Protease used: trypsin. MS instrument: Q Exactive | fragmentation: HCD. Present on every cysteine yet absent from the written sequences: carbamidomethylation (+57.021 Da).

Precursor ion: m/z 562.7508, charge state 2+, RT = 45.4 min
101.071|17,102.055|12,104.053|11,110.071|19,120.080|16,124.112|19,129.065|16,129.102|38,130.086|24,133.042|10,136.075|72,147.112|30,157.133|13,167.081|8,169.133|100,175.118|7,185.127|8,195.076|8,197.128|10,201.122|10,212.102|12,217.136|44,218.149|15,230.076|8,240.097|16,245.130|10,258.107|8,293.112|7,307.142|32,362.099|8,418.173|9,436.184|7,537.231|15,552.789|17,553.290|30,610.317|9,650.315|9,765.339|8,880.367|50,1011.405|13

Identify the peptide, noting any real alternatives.
LMDDLTECK 0.99

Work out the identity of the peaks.
ion	m/z
immonium E	102.06
immonium M	104.05
y1-H2O	129.10
y1-NH3	130.09
immonium C(cam)	133.04
y1	147.11
a2	217.14
b2	245.13
y2	307.14
int. MDD	362.10
y3-H2O	418.17
y3	436.18
y4	537.23
y5	650.32
y6	765.34
y7	880.37
y8	1011.41